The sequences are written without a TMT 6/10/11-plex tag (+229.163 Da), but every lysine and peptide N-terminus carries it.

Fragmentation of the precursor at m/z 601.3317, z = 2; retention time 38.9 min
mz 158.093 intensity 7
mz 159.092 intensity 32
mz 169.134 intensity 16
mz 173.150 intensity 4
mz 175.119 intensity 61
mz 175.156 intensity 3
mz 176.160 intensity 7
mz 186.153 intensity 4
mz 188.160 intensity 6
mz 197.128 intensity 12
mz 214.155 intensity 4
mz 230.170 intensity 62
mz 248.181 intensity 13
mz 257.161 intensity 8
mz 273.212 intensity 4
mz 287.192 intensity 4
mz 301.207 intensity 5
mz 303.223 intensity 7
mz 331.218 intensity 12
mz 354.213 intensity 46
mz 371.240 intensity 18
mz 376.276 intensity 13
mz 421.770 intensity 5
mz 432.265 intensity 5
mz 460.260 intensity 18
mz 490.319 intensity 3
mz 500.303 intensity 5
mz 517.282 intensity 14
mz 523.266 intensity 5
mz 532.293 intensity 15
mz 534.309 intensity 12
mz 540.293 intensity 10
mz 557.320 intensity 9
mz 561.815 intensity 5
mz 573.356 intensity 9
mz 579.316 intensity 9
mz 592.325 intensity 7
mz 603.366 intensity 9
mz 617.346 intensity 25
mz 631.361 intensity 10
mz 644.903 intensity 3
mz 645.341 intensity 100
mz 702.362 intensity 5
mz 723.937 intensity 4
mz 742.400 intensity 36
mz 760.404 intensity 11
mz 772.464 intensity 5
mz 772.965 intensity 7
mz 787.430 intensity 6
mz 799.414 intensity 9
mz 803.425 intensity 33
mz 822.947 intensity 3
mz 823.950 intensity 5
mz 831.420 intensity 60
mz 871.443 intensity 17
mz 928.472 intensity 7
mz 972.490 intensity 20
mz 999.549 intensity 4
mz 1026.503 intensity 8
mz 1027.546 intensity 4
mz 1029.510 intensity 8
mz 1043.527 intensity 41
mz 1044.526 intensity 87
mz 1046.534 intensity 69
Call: TEGQWPVR 99%
Monoisotopic mass: 1200.6454 Da | Precursor mass error: +2.9 ppm | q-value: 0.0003
Ions assigned: y(1)-NH3 158.09; immonium W 159.09; internal PV-CO 169.13; y(1) 175.12; internal PV 197.13; whole tag 230.17; y(2)-NH3 257.16; a(1) 303.22; b(1) 331.22; y(3)-NH3 354.21; y(3) 371.24; a(2) 432.27; b(2) 460.26; b(3) 517.28; y(4)-NH3 540.29; y(4) 557.32; precursor-H2O++ 592.33; a(4) 617.35; b(4) 645.34; y(6) 742.40; a(5) 803.43; b(5) 831.42; y(7) 871.44; b(6) 928.47; a(7) 999.55; b(7) 1027.55

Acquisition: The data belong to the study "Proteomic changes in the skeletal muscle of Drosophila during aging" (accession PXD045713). Sampled organism(s): Drosophila melanogaster. Sample details: run type: fraction series; strain: w1118; material: thorax (skeletal muscle), male; mixed conditions: age 1 week and 8 weeks; fraction: 13. Protease for the digest: trypsin. Instrument: Orbitrap Fusion, HCD.